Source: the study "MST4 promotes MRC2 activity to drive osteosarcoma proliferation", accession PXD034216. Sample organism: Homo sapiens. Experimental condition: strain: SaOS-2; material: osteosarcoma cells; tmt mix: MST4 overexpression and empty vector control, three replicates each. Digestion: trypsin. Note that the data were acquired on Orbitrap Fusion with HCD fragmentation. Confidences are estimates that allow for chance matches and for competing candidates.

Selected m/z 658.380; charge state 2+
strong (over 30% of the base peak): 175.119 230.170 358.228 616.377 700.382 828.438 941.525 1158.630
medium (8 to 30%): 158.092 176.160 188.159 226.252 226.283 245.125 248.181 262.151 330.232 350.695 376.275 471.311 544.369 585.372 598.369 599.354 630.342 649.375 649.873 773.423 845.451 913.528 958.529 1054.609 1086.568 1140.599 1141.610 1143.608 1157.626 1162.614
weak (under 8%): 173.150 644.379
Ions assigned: 175.119 y1, 262.151 y2, 616.377 y5, 845.451 y7, 958.529 y8, 358.228 b1, 471.311 b2, 700.382 b4, 828.438 b5, 941.525 b6, 1054.609 b7, 158.092 y1-NH3, 245.125 y2-NH3, 598.369 y5-H2O, 599.354 y5-NH3, 330.232 a1, 913.528 a6, 649.375 parent-H2O²⁺, 230.170 whole tag, 649.873 parent-H2O²⁺ iso1
ID: [TMT6plex]-QLNDQLISR
Probability: 0.98
Modifications: a TMT 6/10/11-plex tag on the N-terminus
Monoisotopic mass: 1314.7459 Da
Intensity explained: 68%
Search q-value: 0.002
Protein: Trafficking protein particle complex subunit 8 (TRAPPC8, Q9Y2L5)
Order taken from the database: N3-D4